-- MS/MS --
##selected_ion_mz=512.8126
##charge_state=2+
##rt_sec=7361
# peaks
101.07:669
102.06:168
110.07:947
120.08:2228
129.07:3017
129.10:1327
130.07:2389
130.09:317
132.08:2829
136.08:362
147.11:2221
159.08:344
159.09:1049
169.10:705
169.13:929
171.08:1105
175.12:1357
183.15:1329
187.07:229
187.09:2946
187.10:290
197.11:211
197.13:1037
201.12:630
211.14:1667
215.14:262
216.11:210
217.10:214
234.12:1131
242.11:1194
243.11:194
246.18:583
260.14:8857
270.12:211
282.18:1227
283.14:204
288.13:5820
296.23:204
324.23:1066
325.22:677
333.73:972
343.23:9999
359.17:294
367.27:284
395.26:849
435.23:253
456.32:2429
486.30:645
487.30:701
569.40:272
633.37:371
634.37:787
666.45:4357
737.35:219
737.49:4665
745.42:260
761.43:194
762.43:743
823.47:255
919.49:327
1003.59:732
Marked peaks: 343.23: y3+; 260.14: a2+; 288.13: b2+; 737.49: y7+; 666.45: y6+; 456.32: y4+; 147.11: y1+; 211.14: int PI; 183.15: int PI-CO; 129.10: y1-H2O+; 282.18: int API; 324.23: int PIL; 159.09: immonium W; 197.13: int PV; 333.73: y6++; 169.13: int PV-CO; 395.26: int APIL; 169.10: int AP; 325.22: y3-H2O+; 246.18: y2+; 130.09: y1-NH3+; 359.17: b3+; 569.40: y5+; 270.12: b2-H2O+; 761.43: b7-H2O+
Top hit: TWAPILPVK
Match confidence: 0.99
Chemical formula: C51H81N11O11
Error: -1.0 ppm
Matched intensity: 65%
Bonds covered: 7 of 8
Order not fixed by the main ion series: T1-W2

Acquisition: The protease here was trypsin. Note that the instrument was Q Exactive.